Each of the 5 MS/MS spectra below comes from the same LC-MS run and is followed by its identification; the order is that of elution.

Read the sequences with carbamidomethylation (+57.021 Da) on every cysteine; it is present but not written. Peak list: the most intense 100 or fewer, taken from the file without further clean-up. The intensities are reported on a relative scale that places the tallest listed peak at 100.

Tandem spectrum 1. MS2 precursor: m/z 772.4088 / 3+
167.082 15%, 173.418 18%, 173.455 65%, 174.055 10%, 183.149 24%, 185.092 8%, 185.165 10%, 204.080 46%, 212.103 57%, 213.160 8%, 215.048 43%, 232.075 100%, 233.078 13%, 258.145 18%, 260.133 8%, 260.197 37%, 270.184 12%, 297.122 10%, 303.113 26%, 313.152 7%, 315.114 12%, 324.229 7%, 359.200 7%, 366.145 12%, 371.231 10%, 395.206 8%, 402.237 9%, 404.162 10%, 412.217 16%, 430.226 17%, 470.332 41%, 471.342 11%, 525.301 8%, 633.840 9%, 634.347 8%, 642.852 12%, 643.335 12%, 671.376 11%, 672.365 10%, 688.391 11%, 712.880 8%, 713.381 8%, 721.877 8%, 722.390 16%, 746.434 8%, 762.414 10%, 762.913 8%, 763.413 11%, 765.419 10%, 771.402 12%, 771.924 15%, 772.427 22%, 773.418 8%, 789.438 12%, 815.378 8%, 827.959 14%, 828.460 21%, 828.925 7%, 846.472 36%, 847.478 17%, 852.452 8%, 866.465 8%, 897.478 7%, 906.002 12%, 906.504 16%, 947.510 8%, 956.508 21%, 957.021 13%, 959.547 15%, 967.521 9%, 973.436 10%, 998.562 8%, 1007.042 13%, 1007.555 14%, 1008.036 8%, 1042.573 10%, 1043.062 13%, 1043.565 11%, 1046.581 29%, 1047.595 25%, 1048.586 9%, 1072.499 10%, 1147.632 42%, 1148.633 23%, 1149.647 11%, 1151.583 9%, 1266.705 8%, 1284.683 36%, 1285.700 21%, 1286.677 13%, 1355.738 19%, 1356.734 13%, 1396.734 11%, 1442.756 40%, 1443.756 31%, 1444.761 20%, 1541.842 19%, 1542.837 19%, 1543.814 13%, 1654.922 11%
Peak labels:
y2 +LK	260.197
y4 +PI	470.332
y5 +W(+31.99)	688.391
y6 +T	789.438
y7 +G	846.472
y8 +L	959.547
y9 +S	1046.581
y10 +T	1147.632
y11 +H	1284.683
y11^2	642.852
y12 +A	1355.738
y13 +S	1442.756
y13^2	721.877
y14 +V	1541.842
y15 +I	1654.922
y15^2	827.959
y17^2 +GV	906.002
y19^2 +TT	1007.042
y20^2 +A	1042.573
b2 +AC	232.075
b3 +A	303.113
b4 +T	404.162
y5-17	671.376
y7-18	828.460
y11-18	1266.705
y11-18^2	633.840
y13-18^2	712.880
y14-18^2	762.414
y17-17^2	897.478
y18-18^2	947.510
a2	204.080
internal VI-28	185.165
internal VI	213.160
internal TGV	258.145
internal PIL	324.229
internal TGVI	371.231
internal VSAH	395.206
b2+i	233.078
y11-18^2+i	634.347
y13-18^2+i	713.381
y14-18^2+i	762.913
y14-18^2+2i	763.413
y7+i	847.478
y17^2+i	906.504
y10+i	1148.633
y10+2i	1149.647
y12+i	1356.734
y13+i	1443.756
y13+2i	1444.761
y14+i	1542.837
Interpretation: ACATTGVIVSAHTSLGTW(+31.99)PILK [very likely]
Formula: C102H167N27O32S | Monoisotopic mass: 2314.1991 Da | Protein's organism: Fusobacterium nucleatum | Observed mass: 2314.205 Da

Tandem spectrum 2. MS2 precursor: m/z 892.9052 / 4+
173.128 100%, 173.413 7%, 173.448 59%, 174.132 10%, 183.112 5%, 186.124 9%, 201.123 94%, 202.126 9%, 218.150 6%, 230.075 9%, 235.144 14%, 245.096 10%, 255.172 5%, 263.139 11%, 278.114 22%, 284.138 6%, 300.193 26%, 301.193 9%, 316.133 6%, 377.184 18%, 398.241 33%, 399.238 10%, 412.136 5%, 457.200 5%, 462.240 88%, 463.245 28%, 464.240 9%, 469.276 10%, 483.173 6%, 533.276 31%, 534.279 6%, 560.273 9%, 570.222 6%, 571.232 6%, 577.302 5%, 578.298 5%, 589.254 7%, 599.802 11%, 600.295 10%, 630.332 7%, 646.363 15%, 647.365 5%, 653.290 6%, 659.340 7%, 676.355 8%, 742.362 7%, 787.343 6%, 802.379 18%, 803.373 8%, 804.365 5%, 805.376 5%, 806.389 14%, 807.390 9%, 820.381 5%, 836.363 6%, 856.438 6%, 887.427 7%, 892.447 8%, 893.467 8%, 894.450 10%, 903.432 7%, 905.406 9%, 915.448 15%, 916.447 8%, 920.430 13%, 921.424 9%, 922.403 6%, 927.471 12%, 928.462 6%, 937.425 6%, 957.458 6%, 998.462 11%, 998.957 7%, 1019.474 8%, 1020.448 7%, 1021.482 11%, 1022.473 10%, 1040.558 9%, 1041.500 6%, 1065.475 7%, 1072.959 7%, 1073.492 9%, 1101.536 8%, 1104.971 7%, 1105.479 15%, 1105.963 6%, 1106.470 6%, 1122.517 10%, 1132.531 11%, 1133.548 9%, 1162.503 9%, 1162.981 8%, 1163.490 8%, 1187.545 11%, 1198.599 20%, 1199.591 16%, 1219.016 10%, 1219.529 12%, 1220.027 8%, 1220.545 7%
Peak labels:
y2 +AK	218.150
y4 +PM(+15.99)	462.240
y5 +A	533.276
y6 +L	646.363
y7 +C	806.389
y8 +N	920.430
y9 +T	1021.482
y10 +T	1122.517
y21^2	1104.971
y22^2 +D	1162.503
y23^2 +L	1219.016
b2 +TV	201.123
b3 +V	300.193
b5 +YN	577.302
b6 +V	676.355
b9 +NDN	1019.474
y4-64	398.241
y5-64	469.276
y8-64	856.438
b2-18	183.112
b5-17	560.273
b6-17	659.340
b8-18	887.427
a2	173.128
internal ND	230.075
internal VY-28	235.144
internal PM(+15.99)	245.096
internal VY	263.139
internal YN	278.114
internal APM(+15.99)	316.133
internal VYN	377.184
a2+i	174.132
b2+i	202.126
b3+i	301.193
y4+i	463.245
y5+i	534.279
y6+i	647.365
y7+i	807.390
y21^2+i	1105.479
Interpretation: TVVYNVNDNILDGSETVISGASCTTNCLAPM(+15.99)AK + a potassium ion in place of a proton (+37.956 Da) (site open) [very likely]
Protein's organism: Fusobacterium nucleatum | Observed mass: 3567.592 Da

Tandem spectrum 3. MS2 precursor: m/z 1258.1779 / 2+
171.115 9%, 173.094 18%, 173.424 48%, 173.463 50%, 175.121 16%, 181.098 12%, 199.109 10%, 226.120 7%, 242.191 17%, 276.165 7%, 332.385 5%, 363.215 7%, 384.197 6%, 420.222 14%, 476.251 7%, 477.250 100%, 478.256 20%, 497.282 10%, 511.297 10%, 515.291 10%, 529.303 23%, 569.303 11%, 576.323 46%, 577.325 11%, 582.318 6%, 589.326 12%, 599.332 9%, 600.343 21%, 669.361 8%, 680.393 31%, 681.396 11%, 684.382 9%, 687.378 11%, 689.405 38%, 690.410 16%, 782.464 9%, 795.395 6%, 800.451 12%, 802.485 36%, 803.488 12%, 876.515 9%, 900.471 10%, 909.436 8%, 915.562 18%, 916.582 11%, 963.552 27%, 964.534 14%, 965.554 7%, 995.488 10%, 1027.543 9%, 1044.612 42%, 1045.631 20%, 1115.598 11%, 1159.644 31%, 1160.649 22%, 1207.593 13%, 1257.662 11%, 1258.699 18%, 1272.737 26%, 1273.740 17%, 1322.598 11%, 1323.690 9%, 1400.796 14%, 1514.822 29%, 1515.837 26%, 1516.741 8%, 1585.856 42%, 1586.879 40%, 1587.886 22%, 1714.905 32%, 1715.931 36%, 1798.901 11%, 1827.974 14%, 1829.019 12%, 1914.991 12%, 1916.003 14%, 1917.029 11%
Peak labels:
y1 +R	175.121
y2 +T	276.165
y4 +GS	420.222
y5 +G	477.250
y6 +V	576.323
y7 +L	689.405
y8 +L	802.485
y9 +I	915.562
y10 +E	1044.612
y11 +D	1159.644
y12 +I	1272.737
y13 +Q	1400.796
y14 +N	1514.822
y15 +A	1585.856
y16 +E	1714.905
y17 +L	1827.974
y18 +S	1914.991
b2 +TA	173.094
b5 +LKD	529.303
b6 +A	600.343
b7 +S	687.378
b8 +L	800.451
b5-18	511.297
b6-18	582.318
b7-18	669.361
y5+i	478.256
y6+i	577.325
y7+i	690.410
y8+i	803.488
y11+i	1160.649
y12+i	1273.740
y14+i	1515.837
y18+i	1916.003
Interpretation: TALKDASLEANQIDEILLVGGSTR with an M+1 precursor [near certain]
Formula: C107H184N30O39 | Monoisotopic mass: 2513.3337 Da | Protein's organism: Fusobacterium nucleatum | Observed mass: 2514.341 Da (M+1 peak)

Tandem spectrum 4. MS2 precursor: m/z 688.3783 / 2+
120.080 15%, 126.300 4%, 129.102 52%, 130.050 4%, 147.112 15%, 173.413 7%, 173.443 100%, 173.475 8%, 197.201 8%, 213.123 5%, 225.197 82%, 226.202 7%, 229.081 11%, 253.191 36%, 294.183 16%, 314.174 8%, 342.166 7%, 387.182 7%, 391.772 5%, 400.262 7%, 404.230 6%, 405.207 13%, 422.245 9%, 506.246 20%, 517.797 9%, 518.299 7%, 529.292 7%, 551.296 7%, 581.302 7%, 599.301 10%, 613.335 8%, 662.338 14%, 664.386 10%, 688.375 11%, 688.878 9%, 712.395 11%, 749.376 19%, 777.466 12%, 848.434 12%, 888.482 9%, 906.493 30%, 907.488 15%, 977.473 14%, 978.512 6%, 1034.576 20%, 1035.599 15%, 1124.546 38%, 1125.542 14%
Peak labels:
y1 +K	147.112
y2 +F	294.183
y3 +Q	422.245
y6 +LLE	777.466
y7 +E	906.493
y8 +K	1034.576
y8^2	517.797
b2 +(+27.99)-AE	229.081
b3 +I	342.166
b5 +KE	599.301
b6 +L	712.395
y1-18	129.102
y3-17	405.207
y7-18	888.482
b5-18	581.302
b7-18^2	404.230
a3	314.174
precursor^2	688.375
Imm-F	120.080
y8^2+i	518.299
precursor^2+i	688.878
y7+i	907.488
Interpretation: (+27.99)-AEIKELLEQFK [very likely]
Formula: C63H102N14O20 | Monoisotopic mass: 1374.7395 Da | Protein's organism: Fusobacterium nucleatum | Observed mass: 1374.742 Da

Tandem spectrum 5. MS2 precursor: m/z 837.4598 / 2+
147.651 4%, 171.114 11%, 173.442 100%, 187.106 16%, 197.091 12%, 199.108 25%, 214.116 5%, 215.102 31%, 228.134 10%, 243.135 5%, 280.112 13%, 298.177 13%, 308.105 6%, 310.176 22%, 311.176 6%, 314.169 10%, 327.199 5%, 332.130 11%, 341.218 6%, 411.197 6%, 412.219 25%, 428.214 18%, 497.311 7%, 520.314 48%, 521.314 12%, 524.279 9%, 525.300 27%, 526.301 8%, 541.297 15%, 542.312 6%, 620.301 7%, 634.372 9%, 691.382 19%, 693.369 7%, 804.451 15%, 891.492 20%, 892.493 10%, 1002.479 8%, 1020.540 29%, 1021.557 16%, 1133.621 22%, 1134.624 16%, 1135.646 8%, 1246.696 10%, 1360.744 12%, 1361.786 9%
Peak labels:
y2 +YK	310.176
y4 +PI	520.314
y6 +GN	691.382
y8 +SL	891.492
y9 +E	1020.540
y10 +L	1133.621
y11 +L	1246.696
y12 +N	1360.744
b2 +(+42.01)-TA	215.102
b3 +V	314.169
b4 +N	428.214
b5 +L	541.297
b2-18	197.091
a2	187.106
internal AV	171.114
internal VN	214.116
internal NL	228.134
internal LE	243.135
internal NLL	341.218
y4+i	521.314
y8+i	892.493
y10+i	1134.624
Interpretation: (+42.01)-TAVNLLESLGNPIYK [very likely]
Formula: C76H124N18O24 | Monoisotopic mass: 1672.9036 Da | Protein's organism: Fusobacterium nucleatum | Observed mass: 1672.905 Da

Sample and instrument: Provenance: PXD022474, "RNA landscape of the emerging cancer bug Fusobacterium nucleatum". The sample is from Fusobacterium nucleatum subsp. nucleatum ATCC 23726. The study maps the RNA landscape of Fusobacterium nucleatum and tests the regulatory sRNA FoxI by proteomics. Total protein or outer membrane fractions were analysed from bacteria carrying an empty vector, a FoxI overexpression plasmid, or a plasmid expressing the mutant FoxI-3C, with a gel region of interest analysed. Recorded for this sample: strain: ATCC 23726. The proteins underwent trypsin digestion. MS2 spectra: HCD, acquired on Orbitrap Fusion.